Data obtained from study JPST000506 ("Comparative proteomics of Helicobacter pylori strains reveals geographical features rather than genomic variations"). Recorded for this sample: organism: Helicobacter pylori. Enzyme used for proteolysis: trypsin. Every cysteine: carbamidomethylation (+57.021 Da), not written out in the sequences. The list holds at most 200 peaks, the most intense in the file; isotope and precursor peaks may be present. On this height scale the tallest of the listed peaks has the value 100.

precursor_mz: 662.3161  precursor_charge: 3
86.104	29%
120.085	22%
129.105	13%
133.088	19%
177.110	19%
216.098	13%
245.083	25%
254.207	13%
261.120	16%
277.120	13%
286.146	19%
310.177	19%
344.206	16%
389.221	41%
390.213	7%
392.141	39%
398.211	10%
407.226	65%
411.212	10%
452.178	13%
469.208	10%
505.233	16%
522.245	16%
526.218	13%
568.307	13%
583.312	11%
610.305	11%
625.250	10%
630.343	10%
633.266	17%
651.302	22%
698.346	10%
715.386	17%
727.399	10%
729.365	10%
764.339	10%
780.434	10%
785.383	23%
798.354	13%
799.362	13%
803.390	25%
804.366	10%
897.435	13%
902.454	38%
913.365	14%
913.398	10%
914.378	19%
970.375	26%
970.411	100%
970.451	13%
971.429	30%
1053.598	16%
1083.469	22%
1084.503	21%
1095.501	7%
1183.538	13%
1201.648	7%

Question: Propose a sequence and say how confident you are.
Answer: N(deam)EFLQLGVLGDFEDPYK (0.98)

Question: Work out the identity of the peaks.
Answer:
- 310.177: y(2)
- 392.141: b(3)
- 407.226: y(3)
- 505.233: b(4)
- 522.245: y(4)
- 651.302: y(5)
- 785.383: b(7)-H2O
- 798.354: y(6)
- 799.362: y(6) isotope
- 803.390: b(7)
- 902.454: b(8)
- 913.398: y(7)
- 970.411: y(8)

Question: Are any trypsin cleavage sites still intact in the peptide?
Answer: Zero missed sites.